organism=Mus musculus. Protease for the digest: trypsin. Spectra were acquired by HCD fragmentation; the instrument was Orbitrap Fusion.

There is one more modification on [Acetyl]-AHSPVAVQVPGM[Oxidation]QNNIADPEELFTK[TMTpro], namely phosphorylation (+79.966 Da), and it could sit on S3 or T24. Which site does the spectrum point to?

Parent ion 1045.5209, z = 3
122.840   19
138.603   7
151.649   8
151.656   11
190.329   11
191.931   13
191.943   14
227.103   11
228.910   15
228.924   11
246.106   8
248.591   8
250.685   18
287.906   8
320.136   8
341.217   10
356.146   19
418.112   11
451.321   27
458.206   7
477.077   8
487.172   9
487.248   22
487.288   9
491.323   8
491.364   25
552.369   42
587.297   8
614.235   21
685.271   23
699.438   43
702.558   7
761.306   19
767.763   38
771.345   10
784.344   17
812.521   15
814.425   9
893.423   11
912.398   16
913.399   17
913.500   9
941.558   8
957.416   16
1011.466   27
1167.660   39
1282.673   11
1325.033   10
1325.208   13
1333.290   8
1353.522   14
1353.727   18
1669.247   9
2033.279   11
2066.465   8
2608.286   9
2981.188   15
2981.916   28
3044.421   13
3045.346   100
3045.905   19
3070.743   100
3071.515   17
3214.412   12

With the modification on S3 there is a fit to y2 at 552.369, y3 at 699.438 and y7 at 1167.660; with it on T24 there is not. The site is S3, that is, [Acetyl]-AHS[Phospho]PVAVQVPGM[Oxidation]QNNIADPEELFTK[TMTpro].

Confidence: 0.99
Marked peaks:
y3	699.438
y2	552.369
y7	1167.660
y1	451.321
b9	1011.466
b6	685.271
b5	614.235
PEE internal	356.146
y9	1353.727
b7	784.344
b8 13C	913.399
b8	912.398
y4	812.521
b3	418.112
y3-H2O++	341.217
b8-H3PO4	814.425
b6-H3PO4	587.297
y5	941.558
b3-H3PO4	320.136